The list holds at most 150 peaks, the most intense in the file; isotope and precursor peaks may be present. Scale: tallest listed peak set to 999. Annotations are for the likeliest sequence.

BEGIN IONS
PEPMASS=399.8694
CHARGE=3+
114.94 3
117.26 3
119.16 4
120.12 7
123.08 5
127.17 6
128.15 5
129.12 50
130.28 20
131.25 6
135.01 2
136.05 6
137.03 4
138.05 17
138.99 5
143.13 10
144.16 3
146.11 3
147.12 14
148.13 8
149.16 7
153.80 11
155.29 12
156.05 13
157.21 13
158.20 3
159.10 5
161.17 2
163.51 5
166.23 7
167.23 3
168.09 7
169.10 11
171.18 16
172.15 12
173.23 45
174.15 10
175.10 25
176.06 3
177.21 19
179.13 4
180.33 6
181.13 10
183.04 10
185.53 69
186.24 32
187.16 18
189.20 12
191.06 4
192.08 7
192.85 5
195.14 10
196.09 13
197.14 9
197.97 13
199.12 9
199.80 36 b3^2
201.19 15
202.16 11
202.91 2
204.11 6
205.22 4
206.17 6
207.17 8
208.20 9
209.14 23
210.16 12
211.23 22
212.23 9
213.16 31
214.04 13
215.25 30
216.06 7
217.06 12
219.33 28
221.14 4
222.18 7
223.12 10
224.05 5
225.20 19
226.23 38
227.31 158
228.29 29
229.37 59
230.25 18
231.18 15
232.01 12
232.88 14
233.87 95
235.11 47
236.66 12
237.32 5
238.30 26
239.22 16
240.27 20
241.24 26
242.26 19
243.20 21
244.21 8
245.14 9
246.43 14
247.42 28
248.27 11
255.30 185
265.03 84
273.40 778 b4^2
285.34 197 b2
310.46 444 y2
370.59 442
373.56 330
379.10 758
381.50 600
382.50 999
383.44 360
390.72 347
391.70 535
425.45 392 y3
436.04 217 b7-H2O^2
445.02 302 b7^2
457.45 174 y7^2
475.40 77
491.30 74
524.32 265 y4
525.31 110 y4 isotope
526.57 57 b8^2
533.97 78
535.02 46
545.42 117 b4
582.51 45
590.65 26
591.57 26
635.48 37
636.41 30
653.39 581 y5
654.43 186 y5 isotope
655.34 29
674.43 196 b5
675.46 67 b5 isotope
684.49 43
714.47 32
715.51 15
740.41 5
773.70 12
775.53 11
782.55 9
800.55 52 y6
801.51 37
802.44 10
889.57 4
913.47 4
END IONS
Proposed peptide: RQIM(+15.99)EVDYK
Match probability: 98%
Chemical formula: C51H84N14O17S
Intensity explained: 38%
Backbone bonds with an ion: 7 of 8
Protein match: NAD(P)H-quinone oxidoreductase chain 5 (ndhF, Q55429)
Location: 624-632
Protein's organism: Synechocystis sp.
Neutral mass: 1196.586 Da
Termini: one end was not made by the enzyme
Order not fixed by the main ion series: R1-Q2

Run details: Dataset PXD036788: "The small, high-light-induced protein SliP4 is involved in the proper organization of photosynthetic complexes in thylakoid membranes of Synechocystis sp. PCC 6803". The sample originates from Synechocystis sp. PCC 6803. Anti-FLAG pull-down of SliP4:3xFLAG from solubilised membranes, clear-native/SDS-PAGE, Coomassie-stained bands/spots excised, in-gel trypsin digestion; LTQ Orbitrap Velos with CID ion-trap MS/MS. Proteolytic enzyme: trypsin. For these measurements the instrument was LTQ Orbitrap Velos. Fragments were measured at unit resolution, so match them within 0.5 m/z.